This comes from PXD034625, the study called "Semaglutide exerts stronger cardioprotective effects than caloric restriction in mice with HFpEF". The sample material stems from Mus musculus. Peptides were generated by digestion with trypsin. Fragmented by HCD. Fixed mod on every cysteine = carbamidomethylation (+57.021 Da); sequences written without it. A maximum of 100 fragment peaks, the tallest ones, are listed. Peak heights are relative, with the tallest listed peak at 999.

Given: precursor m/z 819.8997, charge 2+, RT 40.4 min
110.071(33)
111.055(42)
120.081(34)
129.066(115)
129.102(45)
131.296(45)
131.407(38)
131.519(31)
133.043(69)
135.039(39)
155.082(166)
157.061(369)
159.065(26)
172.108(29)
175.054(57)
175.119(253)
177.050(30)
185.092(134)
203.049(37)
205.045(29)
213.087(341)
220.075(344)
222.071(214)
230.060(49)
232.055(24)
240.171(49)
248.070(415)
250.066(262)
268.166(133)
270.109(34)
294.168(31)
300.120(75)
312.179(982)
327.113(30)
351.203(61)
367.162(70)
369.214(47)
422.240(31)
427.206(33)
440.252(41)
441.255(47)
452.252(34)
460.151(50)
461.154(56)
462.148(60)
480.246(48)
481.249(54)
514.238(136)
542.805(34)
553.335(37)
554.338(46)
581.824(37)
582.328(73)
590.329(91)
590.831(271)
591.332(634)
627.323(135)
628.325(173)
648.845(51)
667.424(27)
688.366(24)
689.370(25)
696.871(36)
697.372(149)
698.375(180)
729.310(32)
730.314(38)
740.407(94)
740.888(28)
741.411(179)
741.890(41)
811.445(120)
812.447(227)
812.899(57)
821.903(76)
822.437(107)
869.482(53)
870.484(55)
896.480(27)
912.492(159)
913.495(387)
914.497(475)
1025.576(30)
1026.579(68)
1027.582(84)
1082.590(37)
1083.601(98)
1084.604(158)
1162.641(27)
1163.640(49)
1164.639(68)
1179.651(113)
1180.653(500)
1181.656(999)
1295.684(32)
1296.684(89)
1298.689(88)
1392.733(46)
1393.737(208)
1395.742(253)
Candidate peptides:
1. CSPDPGLTALLSDHR (0.99)
Error: +1.0 ppm
Protein's organism: Mus musculus
Order taken from the database: C1-S2, P3-D4
Labelled peaks: 175.119 (y1), 312.179 (y2), 427.206 (y3), 514.238 (y4), 627.323 (y5), 740.407 (y6), 811.445 (y7), 912.492 (y8), 1025.576 (y9), 1082.590 (y10), 1179.651 (y11), 590.329 (y11++), 248.070 (b2), 460.151 (b4), 294.168 (y2-H2O), 230.060 (b2-H2O), 327.113 (b3-H2O), 133.043 (a1), 220.075 (a2), 268.166 (int PGL), 270.109 (int DPG), 300.120 (int SPD), 367.162 (int PDPG), 369.214 (int PGLT), 440.252 (int PGLTA), 480.246 (int PDPGL), 553.335 (int PGLTAL), 110.071 (H immonium)